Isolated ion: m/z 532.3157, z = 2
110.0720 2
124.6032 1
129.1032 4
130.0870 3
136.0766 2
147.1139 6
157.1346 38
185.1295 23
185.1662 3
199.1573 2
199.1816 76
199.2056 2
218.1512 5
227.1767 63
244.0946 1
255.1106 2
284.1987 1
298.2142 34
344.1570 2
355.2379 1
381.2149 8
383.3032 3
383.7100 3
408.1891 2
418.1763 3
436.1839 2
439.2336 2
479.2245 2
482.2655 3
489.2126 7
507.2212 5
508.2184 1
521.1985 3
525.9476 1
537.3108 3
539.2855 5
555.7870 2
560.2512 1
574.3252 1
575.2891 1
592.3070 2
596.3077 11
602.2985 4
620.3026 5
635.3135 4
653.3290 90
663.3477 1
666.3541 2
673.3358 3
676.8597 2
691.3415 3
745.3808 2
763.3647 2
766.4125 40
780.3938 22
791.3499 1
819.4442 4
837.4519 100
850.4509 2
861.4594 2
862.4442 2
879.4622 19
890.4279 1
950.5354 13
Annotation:
| m/z | ion |
|---|---|
| 129.10 | y1-18 |
| 130.09 | y1-17 |
| 136.08 | immonium Y |
| 147.11 | y1 |
| 199.18 | a2 |
| 218.15 | y2 |
| 227.18 | b2 |
| 298.21 | b3 |
| 355.24 | internal LAIG |
| 381.21 | y3 |
| 383.71 | y8^2 |
| 482.27 | y4 |
| 539.29 | y5 |
| 596.31 | y6 |
| 635.31 | y7-18 |
| 653.33 | y7 |
| 766.41 | y8 |
| 819.44 | y9-18 |
| 837.45 | y9 |
| 950.54 | y10 |
Proposed peptide: LLAIGGGTYAK - 0.99
PTMs: none
Calculated monoisotopic mass: 1062.6073 Da
Precursor error: +8.9 ppm
Share of listed intensity explained: 71%
Backbone bonds with an ion: 10 of 10
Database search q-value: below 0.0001
Species: Acididesulfobacillus acetoxydans
Likely also present: ALVNENYLK, 2+, precursor 532.30. Ions: b2 185.13, b3 284.20, y5 666.35, y6 780.39, y7 879.46

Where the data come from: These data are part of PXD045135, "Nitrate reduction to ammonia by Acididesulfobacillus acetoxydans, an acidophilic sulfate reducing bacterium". The material is from Acididesulfobacillus acetoxydans. Sample details: strain: DSM 29876; material: cells; medium: anoxic basal medium with glycerol and yeast extract; time: mid-exponential phase; treatment: nitrate as electron acceptor (20 mM nitrate). The proteins underwent trypsin digestion. Which instrument and fragmentation? Orbitrap Exploris 480 and HCD.